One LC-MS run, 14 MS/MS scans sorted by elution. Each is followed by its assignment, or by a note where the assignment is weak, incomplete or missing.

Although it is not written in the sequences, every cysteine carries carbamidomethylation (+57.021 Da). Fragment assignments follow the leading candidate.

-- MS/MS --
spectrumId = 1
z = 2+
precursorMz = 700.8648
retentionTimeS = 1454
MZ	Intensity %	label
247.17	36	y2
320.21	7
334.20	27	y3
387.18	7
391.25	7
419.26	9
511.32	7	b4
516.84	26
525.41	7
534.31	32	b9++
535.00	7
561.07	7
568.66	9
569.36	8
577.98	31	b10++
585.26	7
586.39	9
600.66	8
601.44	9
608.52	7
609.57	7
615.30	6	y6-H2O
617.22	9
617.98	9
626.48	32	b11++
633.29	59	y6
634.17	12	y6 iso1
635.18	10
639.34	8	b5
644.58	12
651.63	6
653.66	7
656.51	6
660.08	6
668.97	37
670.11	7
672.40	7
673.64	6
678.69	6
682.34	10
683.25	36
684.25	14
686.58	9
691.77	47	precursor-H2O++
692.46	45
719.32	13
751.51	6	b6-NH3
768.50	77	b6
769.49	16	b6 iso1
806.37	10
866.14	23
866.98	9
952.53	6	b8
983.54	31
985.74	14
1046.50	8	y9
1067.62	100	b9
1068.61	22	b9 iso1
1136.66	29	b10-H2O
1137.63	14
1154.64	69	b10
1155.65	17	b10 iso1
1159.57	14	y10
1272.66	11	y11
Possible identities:
1) KIIRQEPSDSPM, 0.99
Molecular formula: C59H101N17O20S
Residues the ladder does not order: P7-S8

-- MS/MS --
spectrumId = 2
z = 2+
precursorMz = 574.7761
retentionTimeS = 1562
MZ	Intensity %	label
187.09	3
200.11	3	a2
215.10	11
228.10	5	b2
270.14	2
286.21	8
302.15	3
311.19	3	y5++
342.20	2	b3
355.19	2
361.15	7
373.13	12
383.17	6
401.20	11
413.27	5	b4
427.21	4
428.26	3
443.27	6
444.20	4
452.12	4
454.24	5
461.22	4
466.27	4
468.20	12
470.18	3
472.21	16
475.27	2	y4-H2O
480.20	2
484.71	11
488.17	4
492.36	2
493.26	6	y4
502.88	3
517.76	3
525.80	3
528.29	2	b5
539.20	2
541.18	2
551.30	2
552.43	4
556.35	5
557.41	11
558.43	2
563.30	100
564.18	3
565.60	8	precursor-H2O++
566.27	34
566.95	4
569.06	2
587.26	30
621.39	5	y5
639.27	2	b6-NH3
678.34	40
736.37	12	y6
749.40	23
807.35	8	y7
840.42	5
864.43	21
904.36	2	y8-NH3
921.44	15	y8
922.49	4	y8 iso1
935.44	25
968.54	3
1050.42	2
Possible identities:
1) NLNADQRNGF, 0.99
Molecular formula: C47H73N17O17
Residues the ladder does not order: N1-L2, R7-F10

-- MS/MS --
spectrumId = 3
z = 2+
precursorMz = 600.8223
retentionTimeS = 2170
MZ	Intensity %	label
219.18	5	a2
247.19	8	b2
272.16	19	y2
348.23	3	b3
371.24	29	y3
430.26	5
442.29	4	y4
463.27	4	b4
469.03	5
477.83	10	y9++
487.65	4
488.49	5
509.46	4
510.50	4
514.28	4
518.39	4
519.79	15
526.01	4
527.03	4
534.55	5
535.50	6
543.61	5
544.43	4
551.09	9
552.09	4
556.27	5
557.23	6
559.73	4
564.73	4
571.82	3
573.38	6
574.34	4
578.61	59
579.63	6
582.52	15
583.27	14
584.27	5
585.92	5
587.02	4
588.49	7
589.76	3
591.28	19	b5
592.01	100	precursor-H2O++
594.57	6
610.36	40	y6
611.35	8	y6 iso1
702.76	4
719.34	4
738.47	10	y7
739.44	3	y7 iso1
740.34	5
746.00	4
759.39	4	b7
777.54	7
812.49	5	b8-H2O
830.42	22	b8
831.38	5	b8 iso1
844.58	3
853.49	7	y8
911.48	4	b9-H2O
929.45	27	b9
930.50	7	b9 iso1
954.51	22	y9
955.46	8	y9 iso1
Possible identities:
1) VFTDQPAAVPR, 0.99
Molecular formula: C54H85N15O16
Residues the ladder does not order: V1-F2, P6-A7, P10-R11

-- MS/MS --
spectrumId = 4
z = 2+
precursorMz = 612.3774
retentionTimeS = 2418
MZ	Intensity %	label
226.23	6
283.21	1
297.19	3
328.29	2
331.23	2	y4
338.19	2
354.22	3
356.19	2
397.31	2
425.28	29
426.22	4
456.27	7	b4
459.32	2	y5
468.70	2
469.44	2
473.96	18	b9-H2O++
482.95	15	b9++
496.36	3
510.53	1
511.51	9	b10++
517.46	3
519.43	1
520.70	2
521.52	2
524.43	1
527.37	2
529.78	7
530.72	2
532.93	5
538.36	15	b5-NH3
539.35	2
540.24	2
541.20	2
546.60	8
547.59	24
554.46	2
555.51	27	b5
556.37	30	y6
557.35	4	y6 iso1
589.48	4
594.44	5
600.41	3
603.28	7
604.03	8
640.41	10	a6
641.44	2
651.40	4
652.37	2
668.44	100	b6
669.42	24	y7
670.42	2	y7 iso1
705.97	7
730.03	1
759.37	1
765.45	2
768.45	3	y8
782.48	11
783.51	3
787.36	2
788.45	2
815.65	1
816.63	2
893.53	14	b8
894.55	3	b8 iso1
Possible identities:
1) RAVEVLPKAGAL, 0.99
Molecular formula: C55H98N16O15
Residues the ladder does not order: R1-E4, A11-L12

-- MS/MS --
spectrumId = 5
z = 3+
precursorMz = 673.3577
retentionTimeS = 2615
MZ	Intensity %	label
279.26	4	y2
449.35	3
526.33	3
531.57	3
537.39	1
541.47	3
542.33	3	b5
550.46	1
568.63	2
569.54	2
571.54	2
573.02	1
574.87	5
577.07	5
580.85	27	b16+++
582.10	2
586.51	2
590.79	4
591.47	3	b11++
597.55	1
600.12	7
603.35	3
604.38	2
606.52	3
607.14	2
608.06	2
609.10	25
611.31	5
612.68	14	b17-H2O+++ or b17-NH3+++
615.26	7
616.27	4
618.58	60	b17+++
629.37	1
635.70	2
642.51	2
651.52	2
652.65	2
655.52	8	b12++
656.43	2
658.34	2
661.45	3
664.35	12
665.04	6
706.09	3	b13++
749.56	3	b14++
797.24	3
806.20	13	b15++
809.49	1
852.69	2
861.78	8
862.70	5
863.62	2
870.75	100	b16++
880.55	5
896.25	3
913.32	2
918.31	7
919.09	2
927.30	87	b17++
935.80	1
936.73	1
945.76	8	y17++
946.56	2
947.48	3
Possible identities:
1) KVTNVKDGTTHQTSLELF, 0.99
Molecular formula: C88H144N24O30
Residues the ladder does not order: V2-V5, K6-H11

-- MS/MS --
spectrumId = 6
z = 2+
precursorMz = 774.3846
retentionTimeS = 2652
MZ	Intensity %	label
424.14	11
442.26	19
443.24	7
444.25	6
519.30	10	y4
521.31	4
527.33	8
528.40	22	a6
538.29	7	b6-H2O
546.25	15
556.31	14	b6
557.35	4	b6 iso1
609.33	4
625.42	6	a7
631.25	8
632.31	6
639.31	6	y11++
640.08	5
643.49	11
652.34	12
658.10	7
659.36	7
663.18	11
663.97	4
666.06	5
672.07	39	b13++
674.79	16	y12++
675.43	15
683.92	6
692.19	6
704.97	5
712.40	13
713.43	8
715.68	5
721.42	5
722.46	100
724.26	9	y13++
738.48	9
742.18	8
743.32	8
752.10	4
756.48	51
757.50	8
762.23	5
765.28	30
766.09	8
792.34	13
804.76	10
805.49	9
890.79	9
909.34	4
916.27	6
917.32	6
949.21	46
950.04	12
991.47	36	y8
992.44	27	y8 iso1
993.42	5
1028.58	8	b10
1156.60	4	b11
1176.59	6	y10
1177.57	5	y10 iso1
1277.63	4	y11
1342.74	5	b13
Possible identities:
1) VVATGQPEM(+15.99)VKGEW via the M+1 peak, 0.99
Molecular formula: C68H107N17O22S
Residues the ladder does not order: G5-Q6, P7-V10, G12-E13

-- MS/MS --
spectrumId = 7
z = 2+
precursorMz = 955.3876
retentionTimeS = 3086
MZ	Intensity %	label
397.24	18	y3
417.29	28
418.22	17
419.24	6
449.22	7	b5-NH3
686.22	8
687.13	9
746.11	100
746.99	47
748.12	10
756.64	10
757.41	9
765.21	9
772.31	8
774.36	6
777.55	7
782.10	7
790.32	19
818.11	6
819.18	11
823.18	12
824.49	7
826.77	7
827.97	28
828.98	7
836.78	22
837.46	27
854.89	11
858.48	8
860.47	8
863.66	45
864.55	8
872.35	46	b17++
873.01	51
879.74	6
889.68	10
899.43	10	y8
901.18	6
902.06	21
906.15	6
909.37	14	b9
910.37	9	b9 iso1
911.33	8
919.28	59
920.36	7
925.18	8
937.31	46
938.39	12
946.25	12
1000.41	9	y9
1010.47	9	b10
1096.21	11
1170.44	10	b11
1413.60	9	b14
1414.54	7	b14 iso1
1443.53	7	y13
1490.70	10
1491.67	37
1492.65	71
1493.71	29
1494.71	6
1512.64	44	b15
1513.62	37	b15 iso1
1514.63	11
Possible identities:
1) HVASAGPCETCGDAVCAF via the M+1 peak, 0.99
Molecular formula: C77H117N23O28S3
Residues the ladder does not order: H1-A5, G6-E9, G12-A14, C16-A17

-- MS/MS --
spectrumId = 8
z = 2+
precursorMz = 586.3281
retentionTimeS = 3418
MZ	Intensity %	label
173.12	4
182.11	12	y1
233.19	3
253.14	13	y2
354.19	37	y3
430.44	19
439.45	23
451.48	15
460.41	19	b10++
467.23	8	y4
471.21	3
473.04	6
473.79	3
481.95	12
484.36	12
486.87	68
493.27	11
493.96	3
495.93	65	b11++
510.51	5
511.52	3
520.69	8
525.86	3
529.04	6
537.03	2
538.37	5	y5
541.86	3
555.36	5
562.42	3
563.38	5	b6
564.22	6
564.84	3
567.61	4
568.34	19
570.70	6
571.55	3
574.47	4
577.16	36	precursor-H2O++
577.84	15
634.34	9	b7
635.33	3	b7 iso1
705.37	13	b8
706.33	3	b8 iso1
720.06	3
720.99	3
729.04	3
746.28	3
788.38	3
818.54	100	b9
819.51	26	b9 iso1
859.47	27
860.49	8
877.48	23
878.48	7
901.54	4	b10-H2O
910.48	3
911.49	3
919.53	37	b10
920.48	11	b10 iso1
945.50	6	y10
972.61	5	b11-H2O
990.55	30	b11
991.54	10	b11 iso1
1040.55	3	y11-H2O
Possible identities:
1) LLGAHAAAITAY, 0.99
Molecular formula: C54H86N14O15
Residues the ladder does not order: G3-A6

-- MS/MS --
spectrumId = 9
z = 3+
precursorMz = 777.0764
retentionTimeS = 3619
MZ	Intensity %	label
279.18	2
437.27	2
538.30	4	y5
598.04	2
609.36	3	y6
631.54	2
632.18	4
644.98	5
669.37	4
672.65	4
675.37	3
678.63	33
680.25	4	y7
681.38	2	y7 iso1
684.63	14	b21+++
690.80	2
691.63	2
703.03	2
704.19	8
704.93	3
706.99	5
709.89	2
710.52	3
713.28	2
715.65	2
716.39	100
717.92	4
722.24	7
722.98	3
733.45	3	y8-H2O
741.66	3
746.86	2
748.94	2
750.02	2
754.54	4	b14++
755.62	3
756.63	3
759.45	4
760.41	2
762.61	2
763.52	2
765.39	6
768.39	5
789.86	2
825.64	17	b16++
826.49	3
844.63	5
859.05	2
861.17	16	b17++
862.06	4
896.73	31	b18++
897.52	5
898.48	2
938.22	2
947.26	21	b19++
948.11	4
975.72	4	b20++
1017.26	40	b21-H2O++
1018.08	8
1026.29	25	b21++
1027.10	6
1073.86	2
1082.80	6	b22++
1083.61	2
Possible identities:
1) VHKAVVEVDESGTRAAAATGTIF, 0.99
Molecular formula: C101H165N29O34
Residues the ladder does not order: V1-R14

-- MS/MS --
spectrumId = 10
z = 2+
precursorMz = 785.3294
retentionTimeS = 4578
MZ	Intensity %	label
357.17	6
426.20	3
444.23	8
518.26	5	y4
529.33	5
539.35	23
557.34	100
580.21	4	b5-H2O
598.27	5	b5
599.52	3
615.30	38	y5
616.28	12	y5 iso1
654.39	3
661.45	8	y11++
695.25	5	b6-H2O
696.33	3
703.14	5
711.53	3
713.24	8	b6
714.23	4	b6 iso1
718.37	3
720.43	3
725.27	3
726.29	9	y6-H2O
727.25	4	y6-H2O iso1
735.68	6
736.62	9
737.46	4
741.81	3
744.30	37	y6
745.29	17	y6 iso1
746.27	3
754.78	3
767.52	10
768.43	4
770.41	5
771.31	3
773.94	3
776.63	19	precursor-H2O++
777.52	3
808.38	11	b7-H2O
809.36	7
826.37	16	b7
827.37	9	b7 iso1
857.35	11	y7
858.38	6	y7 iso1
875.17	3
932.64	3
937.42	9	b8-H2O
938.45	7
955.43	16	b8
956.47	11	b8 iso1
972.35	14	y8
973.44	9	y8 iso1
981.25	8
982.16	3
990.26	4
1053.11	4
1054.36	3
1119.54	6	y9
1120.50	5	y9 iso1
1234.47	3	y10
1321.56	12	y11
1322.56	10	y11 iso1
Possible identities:
1) TFSDFDIEPHTTC, 0.99
Molecular formula: C68H96N16O25S
Residues the ladder does not order: T1-F2, H10-C13

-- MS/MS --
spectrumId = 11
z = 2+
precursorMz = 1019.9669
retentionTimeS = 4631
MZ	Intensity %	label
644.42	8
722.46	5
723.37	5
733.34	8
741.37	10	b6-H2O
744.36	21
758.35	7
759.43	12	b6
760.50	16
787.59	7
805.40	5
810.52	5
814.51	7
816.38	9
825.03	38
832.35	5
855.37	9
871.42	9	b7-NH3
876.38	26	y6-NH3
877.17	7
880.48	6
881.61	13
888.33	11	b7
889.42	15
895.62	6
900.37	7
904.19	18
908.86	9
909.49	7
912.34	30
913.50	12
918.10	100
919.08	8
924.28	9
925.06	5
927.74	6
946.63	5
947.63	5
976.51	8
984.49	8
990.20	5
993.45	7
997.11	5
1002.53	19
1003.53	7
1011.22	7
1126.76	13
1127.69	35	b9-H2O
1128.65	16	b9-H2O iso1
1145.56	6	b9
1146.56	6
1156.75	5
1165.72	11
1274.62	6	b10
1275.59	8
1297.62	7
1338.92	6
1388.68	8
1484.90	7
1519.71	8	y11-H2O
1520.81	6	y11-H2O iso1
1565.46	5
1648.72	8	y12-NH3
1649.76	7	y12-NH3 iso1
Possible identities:
1) SERKEEEKEELMEWW via the M+1 peak, 0.60

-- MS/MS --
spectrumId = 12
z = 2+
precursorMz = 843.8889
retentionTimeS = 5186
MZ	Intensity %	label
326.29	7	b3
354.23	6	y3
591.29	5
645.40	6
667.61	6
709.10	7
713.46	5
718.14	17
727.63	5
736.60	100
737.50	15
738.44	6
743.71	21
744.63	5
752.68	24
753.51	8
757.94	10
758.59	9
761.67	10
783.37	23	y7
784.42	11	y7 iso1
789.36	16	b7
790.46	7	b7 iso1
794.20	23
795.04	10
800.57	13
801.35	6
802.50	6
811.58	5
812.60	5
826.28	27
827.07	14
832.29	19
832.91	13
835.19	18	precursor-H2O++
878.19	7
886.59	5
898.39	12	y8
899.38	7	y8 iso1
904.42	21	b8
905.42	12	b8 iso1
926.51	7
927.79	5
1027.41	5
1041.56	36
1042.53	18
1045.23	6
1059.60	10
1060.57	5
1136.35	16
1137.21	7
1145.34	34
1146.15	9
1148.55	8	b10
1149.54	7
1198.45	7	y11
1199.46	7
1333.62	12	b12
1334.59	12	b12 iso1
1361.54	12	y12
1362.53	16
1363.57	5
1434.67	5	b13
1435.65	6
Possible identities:
1) LIVYGDQDPM(+15.99)GQTSF, 0.90
Molecular formula: C74H111N17O26S
Residues the ladder does not order: L1-V3, G5-Q7, P9-M10, G11-Q12, S14-F15

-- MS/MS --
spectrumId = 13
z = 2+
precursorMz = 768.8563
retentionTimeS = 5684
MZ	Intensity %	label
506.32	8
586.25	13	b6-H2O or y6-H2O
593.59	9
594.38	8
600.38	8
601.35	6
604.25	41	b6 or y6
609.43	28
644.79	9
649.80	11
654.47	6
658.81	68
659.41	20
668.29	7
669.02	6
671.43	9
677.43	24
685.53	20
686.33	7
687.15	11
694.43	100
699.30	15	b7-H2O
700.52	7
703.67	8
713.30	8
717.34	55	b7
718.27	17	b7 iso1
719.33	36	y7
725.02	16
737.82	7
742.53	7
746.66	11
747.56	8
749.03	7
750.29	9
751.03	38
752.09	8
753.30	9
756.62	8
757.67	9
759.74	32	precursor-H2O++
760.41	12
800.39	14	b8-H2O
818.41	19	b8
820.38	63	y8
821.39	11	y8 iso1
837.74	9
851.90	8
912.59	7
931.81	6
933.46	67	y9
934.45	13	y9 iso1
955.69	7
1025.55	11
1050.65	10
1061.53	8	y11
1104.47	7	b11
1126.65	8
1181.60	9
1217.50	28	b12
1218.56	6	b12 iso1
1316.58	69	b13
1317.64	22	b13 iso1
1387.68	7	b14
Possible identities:
1) VSCEGALTDGNLVAM, 0.99
Molecular formula: C62H105N17O24S2
Residues the ladder does not order: V1-E4, G5-A6, D9-N11

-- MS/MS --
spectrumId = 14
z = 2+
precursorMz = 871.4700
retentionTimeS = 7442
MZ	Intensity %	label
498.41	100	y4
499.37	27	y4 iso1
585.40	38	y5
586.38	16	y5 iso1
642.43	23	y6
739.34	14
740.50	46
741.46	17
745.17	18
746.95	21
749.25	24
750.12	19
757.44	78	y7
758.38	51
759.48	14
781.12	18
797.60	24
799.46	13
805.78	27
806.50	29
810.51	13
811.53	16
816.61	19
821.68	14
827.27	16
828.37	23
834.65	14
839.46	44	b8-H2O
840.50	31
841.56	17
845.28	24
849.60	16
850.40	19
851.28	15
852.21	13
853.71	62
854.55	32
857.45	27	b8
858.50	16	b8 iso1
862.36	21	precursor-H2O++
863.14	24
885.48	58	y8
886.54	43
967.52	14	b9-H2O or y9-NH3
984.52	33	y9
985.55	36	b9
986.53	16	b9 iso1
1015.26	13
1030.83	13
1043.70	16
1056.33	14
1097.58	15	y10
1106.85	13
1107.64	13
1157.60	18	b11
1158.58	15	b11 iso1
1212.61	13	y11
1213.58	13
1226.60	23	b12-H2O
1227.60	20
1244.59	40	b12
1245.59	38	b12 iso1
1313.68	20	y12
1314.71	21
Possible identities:
1) EVSITDLVQN(+0.98)GSPRLL, 0.98
Molecular formula: C75H128N20O27
Residues the ladder does not order: E1-I4, P13-L16

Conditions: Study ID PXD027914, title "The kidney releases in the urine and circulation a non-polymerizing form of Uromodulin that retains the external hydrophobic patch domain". Taxon: Homo sapiens. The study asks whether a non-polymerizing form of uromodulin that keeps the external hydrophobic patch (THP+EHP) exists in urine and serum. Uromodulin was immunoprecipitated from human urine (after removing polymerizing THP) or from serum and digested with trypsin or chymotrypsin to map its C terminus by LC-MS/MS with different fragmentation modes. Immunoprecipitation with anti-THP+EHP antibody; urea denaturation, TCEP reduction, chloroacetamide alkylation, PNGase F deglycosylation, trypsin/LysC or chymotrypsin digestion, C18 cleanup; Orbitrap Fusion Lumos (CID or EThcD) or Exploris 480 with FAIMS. Sample conditions: method: Orbitrap Fusion Lumos, chymotrypsin digest, CID. Digestion protease: chymotrypsin. The technique used to fragment the peptides was CID. The fragment scans are low resolution (about ±0.5 m/z).